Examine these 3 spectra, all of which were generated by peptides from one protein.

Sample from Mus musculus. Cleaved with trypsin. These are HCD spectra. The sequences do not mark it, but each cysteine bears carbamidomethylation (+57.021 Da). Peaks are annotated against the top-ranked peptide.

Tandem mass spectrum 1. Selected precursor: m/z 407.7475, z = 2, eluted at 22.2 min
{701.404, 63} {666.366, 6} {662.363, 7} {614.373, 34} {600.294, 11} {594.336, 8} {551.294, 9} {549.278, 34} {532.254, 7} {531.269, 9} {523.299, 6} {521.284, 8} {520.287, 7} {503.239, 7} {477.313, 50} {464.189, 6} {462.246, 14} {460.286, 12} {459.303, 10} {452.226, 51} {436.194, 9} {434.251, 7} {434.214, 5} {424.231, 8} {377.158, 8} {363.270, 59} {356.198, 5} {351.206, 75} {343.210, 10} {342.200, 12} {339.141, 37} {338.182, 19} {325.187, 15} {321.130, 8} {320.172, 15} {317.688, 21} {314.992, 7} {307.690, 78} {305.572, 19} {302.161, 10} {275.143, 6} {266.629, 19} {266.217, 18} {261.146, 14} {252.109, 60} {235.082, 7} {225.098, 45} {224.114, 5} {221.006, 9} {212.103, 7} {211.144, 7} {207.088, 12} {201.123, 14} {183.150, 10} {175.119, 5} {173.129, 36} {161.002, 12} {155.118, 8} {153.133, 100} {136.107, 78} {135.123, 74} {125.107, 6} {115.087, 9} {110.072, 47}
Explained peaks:
  153.133 y(1)
  266.217 y(2)
  363.270 y(3)
  477.313 y(4)
  614.373 y(5)
  307.690 y(5)(2+)
  701.404 y(6)
  351.206 y(6)(2+)
  201.123 b(2)
  338.182 b(3)
  452.226 b(4)
  549.278 b(5)
  275.143 b(5)(2+)
  662.363 b(6)
  135.123 y(1)-H2O
  136.107 y(1)-NH3
  459.303 y(4)-H2O
  460.286 y(4)-NH3
  342.200 y(6)-H2O(2+)
  320.172 b(3)-H2O
  434.214 b(4)-H2O
  531.269 b(5)-H2O
  532.254 b(5)-NH3
  266.629 b(5)-NH3(2+)
  173.129 a(2)
  424.231 a(4)
  521.284 a(5)
  183.150 int. PL-CO
  207.088 int. SH-H2O
  211.144 int. PL
  212.103 int. NP
  224.114 int. HN-CO
  225.098 int. SH
  252.109 int. HN
  321.130 int. SHN-H2O
  325.187 int. NPL
  339.141 int. SHN
  436.194 int. SHNP
  462.246 int. HNPL
  110.072 Imm-H
Match: LSHNPLK(+6.02) (firm, 99%)

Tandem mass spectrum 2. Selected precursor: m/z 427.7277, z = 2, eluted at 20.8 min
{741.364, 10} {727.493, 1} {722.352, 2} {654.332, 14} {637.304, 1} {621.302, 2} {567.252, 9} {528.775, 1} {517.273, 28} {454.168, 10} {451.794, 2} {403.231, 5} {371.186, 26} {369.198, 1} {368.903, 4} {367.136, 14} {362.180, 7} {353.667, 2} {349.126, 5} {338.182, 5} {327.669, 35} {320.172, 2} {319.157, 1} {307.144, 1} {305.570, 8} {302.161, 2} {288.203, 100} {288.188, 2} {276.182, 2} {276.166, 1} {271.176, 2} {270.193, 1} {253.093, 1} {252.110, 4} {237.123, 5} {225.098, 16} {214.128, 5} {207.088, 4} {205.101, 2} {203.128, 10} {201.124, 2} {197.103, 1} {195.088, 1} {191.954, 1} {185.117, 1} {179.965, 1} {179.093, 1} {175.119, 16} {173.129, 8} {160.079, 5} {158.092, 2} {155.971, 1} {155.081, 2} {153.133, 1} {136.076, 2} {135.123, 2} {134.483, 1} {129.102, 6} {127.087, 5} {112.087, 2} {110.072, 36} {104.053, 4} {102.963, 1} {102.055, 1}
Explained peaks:
  175.119 y(1)
  288.203 y(2)
  403.231 y(3)
  517.273 y(4)
  654.332 y(5)
  327.669 y(5)(2+)
  741.364 y(6)
  371.186 y(6)(2+)
  201.124 b(2)
  338.182 b(3)
  567.252 b(5)
  158.092 y(1)-NH3
  270.193 y(2)-H2O
  271.176 y(2)-NH3
  637.304 y(5)-NH3
  319.157 y(5)-NH3(2+)
  362.180 y(6)-H2O(2+)
  320.172 b(3)-H2O
  173.129 a(2)
  197.103 int. SH-CO
  207.088 int. SH-H2O
  225.098 int. SH
  252.110 int. HN
  367.136 int. HND
  454.168 int. SHND
  110.072 Imm-H
  112.087 Imm-R-NH3
Match: LSHNDIR (firm, 99%)

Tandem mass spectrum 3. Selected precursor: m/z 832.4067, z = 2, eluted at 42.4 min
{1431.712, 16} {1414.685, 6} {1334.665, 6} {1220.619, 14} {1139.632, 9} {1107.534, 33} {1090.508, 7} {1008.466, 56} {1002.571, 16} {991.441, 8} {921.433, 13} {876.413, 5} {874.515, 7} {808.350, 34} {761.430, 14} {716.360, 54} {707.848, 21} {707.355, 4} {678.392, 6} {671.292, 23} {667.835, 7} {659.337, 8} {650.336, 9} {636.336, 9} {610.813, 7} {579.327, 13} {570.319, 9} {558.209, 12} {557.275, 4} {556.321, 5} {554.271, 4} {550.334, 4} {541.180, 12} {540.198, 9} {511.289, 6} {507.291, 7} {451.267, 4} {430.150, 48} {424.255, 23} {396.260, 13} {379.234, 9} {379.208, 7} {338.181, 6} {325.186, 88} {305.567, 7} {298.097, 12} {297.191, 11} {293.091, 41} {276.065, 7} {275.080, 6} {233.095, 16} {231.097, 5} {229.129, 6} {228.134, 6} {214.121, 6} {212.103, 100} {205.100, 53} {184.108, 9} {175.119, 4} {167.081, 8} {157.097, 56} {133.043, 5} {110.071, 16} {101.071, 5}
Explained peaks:
  293.091 y(2)
  430.150 y(3)
  558.209 y(4)
  671.292 y(5)
  808.350 y(6)
  921.433 y(7)
  1008.466 y(8)
  1107.534 y(9)
  554.271 y(9)(2+)
  1220.619 y(10)
  610.813 y(10)(2+)
  1334.665 y(11)
  667.835 y(11)(2+)
  1431.712 y(12)
  716.360 y(12)(2+)
  233.095 b(2)
  557.275 b(5)
  275.080 y(2)-H2O
  276.065 y(2)-NH3
  540.198 y(4)-H2O
  541.180 y(4)-NH3
  991.441 y(8)-NH3
  1090.508 y(9)-NH3
  1414.685 y(12)-NH3
  707.355 y(12)-H2O(2+)
  707.848 y(12)-NH3(2+)
  205.100 a(2)
  184.108 int. PN-CO
  212.103 int. PN
  228.134 int. NL
  298.097 int. HC
  325.186 int. PNL
  338.181 int. SLH
  379.208 int. HLQ
  424.255 int. PNLV
  451.267 int. SLHL
  511.289 int. PNLVS
  101.071 Imm-Q
  110.071 Imm-H
  133.043 Imm-C(cam)
Match: TMPNLVSLHLQHCN (firm, 99%)

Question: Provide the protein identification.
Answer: Chondroadherin (Chad, O55226).

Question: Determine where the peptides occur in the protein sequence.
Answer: TMPNLVSLHLQHCN (72-85), LSHNDIR (105-111), LSHNPLK (225-231).

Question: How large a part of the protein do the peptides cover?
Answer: Sequence coverage is 8% (28 of 358 residues).